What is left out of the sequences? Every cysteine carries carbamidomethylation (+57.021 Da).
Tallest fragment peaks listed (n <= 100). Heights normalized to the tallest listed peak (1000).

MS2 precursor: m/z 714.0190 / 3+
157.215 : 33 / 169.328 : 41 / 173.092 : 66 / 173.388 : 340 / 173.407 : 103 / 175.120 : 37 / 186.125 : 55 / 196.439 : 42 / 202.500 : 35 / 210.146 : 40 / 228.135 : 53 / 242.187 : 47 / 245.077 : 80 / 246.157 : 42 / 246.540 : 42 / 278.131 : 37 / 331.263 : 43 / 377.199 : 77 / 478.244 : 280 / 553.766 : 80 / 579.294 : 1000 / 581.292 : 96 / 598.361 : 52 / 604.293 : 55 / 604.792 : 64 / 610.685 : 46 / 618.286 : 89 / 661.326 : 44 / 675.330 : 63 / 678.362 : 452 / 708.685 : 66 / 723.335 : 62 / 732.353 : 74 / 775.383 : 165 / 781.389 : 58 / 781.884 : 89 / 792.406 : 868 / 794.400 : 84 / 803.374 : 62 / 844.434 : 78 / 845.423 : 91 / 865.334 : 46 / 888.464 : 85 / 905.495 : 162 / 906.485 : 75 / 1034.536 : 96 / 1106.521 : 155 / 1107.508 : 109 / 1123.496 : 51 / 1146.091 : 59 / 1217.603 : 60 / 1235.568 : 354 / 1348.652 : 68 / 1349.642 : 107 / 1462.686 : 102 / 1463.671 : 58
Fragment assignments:
175.120 → y1
186.125 → int(KG)
228.135 → int(LN)
242.187 → b2
245.077 → int(DE)
246.157 → y2
377.199 → y3
478.244 → y4
553.766 → b10^2
579.294 → y5
598.361 → b6
618.286 → b11^2
661.326 → y6-NH3
678.362 → y6
723.335 → b13-NH3^2
775.383 → y7-NH3
781.389 → b14^2
781.884 → b14^2 isotope
792.406 → y7
844.434 → b8
888.464 → y8-NH3
905.495 → y8
1034.536 → y9
1106.521 → b10
1235.568 → b11
1348.652 → b12
1462.686 → b13
Ranking: {"LKGLGEMDFDELNVTTMAR": 0.99}
Mods: none | Chemical formula: C91H150N24O31S2 | Error: +0.5 ppm | Bonds covered: 12 of 18 | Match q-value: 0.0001 | Observed mass: 2139.035 Da | Residues the ladder does not order: L1-K2, G3-E6, M7-D8, F9-D10

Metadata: This one is from Ferrimicrobium acidiphilum DSM 19497. Protease for the digest: trypsin. MS instrument: Orbitrap Fusion | fragmentation: HCD.